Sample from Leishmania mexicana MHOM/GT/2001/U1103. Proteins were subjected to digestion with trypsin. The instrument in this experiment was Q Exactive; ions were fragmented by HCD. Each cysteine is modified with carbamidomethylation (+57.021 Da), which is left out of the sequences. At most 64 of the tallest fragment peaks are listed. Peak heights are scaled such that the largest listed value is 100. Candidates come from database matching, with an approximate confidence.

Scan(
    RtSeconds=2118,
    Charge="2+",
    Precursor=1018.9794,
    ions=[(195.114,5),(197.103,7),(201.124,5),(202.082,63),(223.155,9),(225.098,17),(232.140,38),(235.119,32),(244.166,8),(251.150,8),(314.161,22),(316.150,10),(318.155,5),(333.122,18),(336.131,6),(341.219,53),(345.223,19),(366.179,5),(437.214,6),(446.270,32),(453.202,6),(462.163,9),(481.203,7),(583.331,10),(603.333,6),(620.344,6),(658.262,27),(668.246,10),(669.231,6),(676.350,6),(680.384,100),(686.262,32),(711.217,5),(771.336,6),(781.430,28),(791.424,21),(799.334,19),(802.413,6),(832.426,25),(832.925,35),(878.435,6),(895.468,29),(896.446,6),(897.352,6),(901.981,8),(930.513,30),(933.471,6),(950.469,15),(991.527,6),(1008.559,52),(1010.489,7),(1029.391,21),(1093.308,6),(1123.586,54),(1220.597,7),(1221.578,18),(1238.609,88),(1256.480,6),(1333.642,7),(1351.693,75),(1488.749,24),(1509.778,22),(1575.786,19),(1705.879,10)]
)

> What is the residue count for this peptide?
Residues: 18.

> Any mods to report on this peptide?
No.

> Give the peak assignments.
232.140 -> y2 +GR, 345.223 -> y3 +I, 446.270 -> y4 +T, 583.331 -> y5 +H, 680.384 -> y6 +P, 781.430 -> y7 +T, 895.468 -> y8 +N, 1008.559 -> y9 +L, 1123.586 -> y10 +D, 1238.609 -> y11 +D, 1351.693 -> y12 +L, 676.350 -> y12(2+), 1488.749 -> y13 +H, 1575.786 -> y14 +S, 202.082 -> b2 +SN, 333.122 -> b3 +M, 462.163 -> b4 +E, 686.262 -> b6 +SH, 799.334 -> b7 +L, 1029.391 -> b9 +DD, 991.527 -> y9-NH3, 1220.597 -> y11-H2O, 1221.578 -> y11-NH3, 668.246 -> b6-H2O, 669.231 -> b6-NH3, 658.262 -> a6, 197.103 -> int(SH-CO), 223.155 -> int(HL-CO), 225.098 -> int(SH), 235.119 -> int(PH), 251.150 -> int(HL), 366.179 -> int(HLD), 437.214 -> int(TPHT), 481.203 -> int(HLDD)

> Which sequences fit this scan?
{"SNMESHLDDLNTPHTIGR": "99%"}